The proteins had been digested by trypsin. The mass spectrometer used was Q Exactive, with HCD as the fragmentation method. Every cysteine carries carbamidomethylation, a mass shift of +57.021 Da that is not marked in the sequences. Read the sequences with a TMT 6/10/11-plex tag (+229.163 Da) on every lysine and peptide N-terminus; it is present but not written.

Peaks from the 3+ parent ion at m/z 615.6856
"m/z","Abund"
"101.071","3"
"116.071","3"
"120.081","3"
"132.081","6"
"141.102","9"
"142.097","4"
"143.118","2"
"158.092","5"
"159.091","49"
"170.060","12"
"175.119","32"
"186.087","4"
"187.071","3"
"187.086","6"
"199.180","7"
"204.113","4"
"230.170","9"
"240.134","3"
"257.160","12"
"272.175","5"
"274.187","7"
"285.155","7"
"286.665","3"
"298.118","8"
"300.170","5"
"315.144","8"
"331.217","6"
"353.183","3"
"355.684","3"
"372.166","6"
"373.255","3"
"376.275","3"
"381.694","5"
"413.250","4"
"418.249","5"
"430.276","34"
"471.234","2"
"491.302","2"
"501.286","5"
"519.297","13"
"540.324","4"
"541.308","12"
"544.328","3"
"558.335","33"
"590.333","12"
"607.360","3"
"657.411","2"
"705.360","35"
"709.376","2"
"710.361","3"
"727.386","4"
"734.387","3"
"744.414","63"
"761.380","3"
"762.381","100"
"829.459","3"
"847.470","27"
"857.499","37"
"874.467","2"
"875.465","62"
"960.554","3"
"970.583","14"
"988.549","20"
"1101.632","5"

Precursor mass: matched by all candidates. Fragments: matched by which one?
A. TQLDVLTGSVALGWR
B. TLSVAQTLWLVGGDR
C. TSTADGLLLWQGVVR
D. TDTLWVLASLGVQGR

Option C.

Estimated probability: 99%
Annotated peaks:
- 175.119: y1
- 274.187: y2
- 373.255: y3
- 430.276: y4
- 558.335: y5
- 744.414: y6
- 857.499: y7
- 970.583: y8
- 331.217: b1
- 418.249: b2
- 519.297: b3
- 590.333: b4
- 705.360: b5
- 762.381: b6
- 875.465: b7
- 988.549: b8
- 1101.632: b9
- 158.092: y1-NH3
- 257.160: y2-NH3
- 413.250: y4-NH3
- 541.308: y5-NH3
- 727.386: y6-NH3
- 501.286: b3-H2O
- 491.302: a3
- 734.387: a6
- 847.470: a7
- 960.554: a8
- 186.087: internal-QG
- 187.071: internal-AD
- 272.175: internal-LW-CO
- 285.155: internal-QGV
- 300.170: internal-LW
- 315.144: internal-WQ
- 372.166: internal-WQG
- 471.234: internal-WQGV
- 101.071: Imm-Q
- 159.091: Imm-W
- 230.170: intact tag